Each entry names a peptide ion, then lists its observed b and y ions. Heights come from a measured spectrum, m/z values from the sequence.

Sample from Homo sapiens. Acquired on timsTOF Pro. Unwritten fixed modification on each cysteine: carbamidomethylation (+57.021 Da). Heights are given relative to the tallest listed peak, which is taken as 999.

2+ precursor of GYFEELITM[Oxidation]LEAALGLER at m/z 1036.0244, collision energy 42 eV
221.092 165 b2
304.162 253 y2
368.160 233 b3
417.246 153 y3
474.267 483 y4
497.203 240 b4
587.351 433 y5
626.246 140 b5
658.388 235 y6
729.425 559 y7
739.330 999 b6
852.414 313 b7
858.468 138 y8
953.461 160 b8
971.552 278 y9
1100.497 23 b9
1118.587 110 y10
1213.581 105 b10
1219.635 599 y11
1332.719 103 y12
1342.624 225 b11
1445.803 270 y13
1574.846 50 y14
1597.782 175 b14

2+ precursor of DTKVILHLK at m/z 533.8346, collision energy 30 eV
345.177 631 b3
397.256 999 y3
444.245 439 b4
510.340 517 y4
557.329 432 b5
623.424 354 y5
670.413 539 b6
722.492 553 y6
920.556 347 b8

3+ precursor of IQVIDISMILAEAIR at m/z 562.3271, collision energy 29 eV
242.150 588 b2
336.706 974 y6++
341.218 223 b3
359.240 45 y3
454.302 885 b4
488.283 856 y4
559.320 999 y5
569.329 193 b5
672.404 450 y6
682.413 188 b6
769.445 643 b7
785.488 326 y7
900.486 371 b8
916.528 712 y8
1003.560 307 y9

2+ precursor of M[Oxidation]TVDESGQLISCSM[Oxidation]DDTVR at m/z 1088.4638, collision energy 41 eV
249.090 858 b2
348.159 538 b3
375.235 672 y3
463.186 397 b4
592.228 269 b5
605.289 135 y5
679.260 999 b6
752.324 269 y6
839.356 941 y7
864.340 397 b8
977.424 384 b9
999.387 365 y8
1086.419 704 y9
1090.509 186 b10
1177.541 506 b11
1199.503 166 y10
1312.587 352 y11
1584.699 70 y14

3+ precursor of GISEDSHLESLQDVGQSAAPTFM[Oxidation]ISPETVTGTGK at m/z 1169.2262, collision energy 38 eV
305.182 249 y3
362.203 373 y4
463.251 393 y5
562.320 334 y6
663.367 381 y7
726.305 311 b7
791.395 284 y15++
792.410 233 y8
826.914 272 y16++
848.395 311 b16++
862.432 330 y17++
889.463 412 y9
905.948 167 y18++
927.429 389 b18++
962.948 249 b19++
968.432 210 b9
976.495 152 y10
998.488 175 y20++
1048.022 354 y21++
1061.998 323 b21++
1089.579 222 y11
1135.532 303 b22++
1168.548 190 b11
1169.565 999 y23++
1209.050 315 b23++
1236.614 361 y12
1265.592 167 b24++
1296.607 78 b12
1309.108 222 b25++
1522.214 288 b29++
1581.783 218 y15

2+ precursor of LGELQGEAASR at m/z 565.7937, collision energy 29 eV
262.151 632 y2
300.155 707 b3
333.188 598 y3
404.225 802 y4
413.239 646 b4
533.268 435 y5
541.298 449 b5
590.289 999 y6
598.320 482 b6
718.348 754 y7
727.362 517 b7
831.432 720 y8
960.474 510 y9
1017.496 285 y10

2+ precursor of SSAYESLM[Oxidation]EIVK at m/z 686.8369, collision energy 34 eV
246.108 999 b3
409.172 206 b4
538.214 781 b5
635.343 527 y5
748.427 266 y6
835.459 54 y7
964.502 442 y8
1127.565 363 y9
1198.602 381 y10

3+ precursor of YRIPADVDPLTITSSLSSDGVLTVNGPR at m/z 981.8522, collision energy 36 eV
272.172 327 y2
329.193 518 y3
433.256 207 b3
443.236 413 y4
456.767 34 y9++
514.264 154 b9++
542.305 311 y5
570.806 438 b10++
601.312 373 y12++
621.330 268 b11++
643.352 302 y6
677.872 222 b12++
716.373 176 b6
728.396 204 b13++
744.886 154 y15++
756.436 999 y7
771.912 207 b14++
815.428 278 b15++
815.441 102 b7
855.505 123 y8
871.970 358 b16++
902.476 327 y18++
912.526 395 y9
915.486 324 b17++
930.468 133 b8
959.002 234 b18++
1007.544 213 y20++
1016.515 120 b19++
1027.521 327 b9
1027.553 160 y10
1045.026 349 b20++
1065.058 102 y21++
1094.560 426 b21++
1114.585 28 y11
1114.592 102 y22++
1140.605 166 b10
1151.102 302 b22++
1201.617 166 y12
1201.626 222 b23++
1241.652 62 b11
1251.160 330 b24++
1308.182 139 b25++
1314.701 154 y13
1354.737 28 b12
1401.733 28 y14
1455.784 139 b13
1488.765 28 y15
1589.813 145 y16

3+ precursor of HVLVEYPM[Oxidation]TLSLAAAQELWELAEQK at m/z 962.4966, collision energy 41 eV
275.171 313 y2
404.214 673 y3
449.287 380 b4
475.251 999 y4
543.768 938 b9++
578.330 272 b5
588.335 455 y5
643.826 748 b11++
717.378 890 y6
735.887 679 b13++
741.393 523 b6
903.457 285 y7
1199.613 666 b10
1273.642 469 y10

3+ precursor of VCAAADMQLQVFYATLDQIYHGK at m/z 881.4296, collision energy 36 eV
260.106 803 b2
331.143 657 b3
473.218 999 b5
719.285 726 b7
745.399 545 y6
1028.022 950 y17++
1074.558 272 y9
1156.573 524 y20++
1308.658 461 y11

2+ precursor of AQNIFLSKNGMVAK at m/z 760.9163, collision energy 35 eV
314.146 999 b3
427.230 397 b4
448.259 683 y4
505.280 759 y5
574.298 491 b5
687.382 660 b6
834.450 730 y8
947.534 164 y9

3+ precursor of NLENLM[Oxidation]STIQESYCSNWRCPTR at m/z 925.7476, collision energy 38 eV
471.220 75 b4
808.341 698 y12++
818.371 999 b7
979.436 729 y15++
1153.012 553 y18++
1210.033 741 y19++
1250.538 402 b20++

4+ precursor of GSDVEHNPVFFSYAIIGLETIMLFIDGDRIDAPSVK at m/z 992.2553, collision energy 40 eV
418.680 466 b8++
430.266 381 y4
468.215 556 b9++
488.199 394 b5
501.303 175 y5
529.285 954 y10++
541.749 511 b10++
615.283 659 b11++
616.330 282 y6
658.799 999 b12++
739.301 350 b7
740.331 367 b13++
773.417 708 y14++
775.849 260 b14++
832.391 264 b15++
838.937 538 y15++
888.933 278 b16++
935.422 148 b9
946.003 443 y17++
1010.525 497 y18++
1067.067 417 y19++
1082.490 394 b10
1089.031 206 b20++
1095.577 744 y20++
1152.119 533 y21++
1172.591 90 y11
1208.661 331 y22++
1229.559 345 b11
1244.180 412 y23++
1316.591 107 b12
1369.228 336 y25++